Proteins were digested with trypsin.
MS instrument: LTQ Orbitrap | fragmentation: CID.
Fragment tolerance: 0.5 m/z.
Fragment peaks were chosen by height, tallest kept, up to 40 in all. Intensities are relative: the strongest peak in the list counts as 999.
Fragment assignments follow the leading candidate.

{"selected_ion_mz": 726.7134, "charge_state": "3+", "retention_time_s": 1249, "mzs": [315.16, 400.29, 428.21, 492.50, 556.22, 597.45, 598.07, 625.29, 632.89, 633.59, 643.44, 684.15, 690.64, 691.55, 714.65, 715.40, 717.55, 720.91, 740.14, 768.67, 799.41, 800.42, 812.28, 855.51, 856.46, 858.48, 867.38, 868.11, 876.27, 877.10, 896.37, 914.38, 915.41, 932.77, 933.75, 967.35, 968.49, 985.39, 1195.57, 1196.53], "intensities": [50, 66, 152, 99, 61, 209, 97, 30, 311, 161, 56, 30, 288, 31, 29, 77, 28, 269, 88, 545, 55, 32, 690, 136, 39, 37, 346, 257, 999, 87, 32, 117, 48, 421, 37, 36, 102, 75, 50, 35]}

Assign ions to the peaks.
ion	m/z
y8	855.51
y9^2+ +K	492.50
y11^2+ +PI	597.45
y12^2+ +A	632.89
y13^2+ +D	690.64
y14^2+ +V	740.14
y15^2+ +G	768.67
y16^2+ +S	812.28
y17^2+ +Q	876.27
y18^2+ +I	932.77
y19^2+ +A	968.49
b4	315.16
b5 +I	428.21
b6 +Q	556.22
b7 +S	643.44
b9 +GV	799.41
b10 +D	914.38
b11 +A	985.39
b13 +PI	1195.57
b7-H2O	625.29
b10-H2O	896.37
b11-H2O	967.35
precursor-H2O^3+	720.91
b9 M+1	800.42
y8 M+1	856.46
b10 M+1	915.41
b13 M+1	1196.53

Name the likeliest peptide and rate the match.
AGDAIQSGVDAPIKPGNALPMR
Match confidence: 99%

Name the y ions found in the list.
y8, y9, y11, y12, y13, y14, y15, y16, y17, y18 and y19.

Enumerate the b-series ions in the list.
b4, b5, b6, b7, b9, b10, b11 and b13.

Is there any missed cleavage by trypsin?
Missed cleavages: none.

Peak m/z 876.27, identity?
The signal at m/z 876.27 corresponds to y17^2+, namely the last 17 residues (QSGVDAPIKPGNALPMR), charge 2+.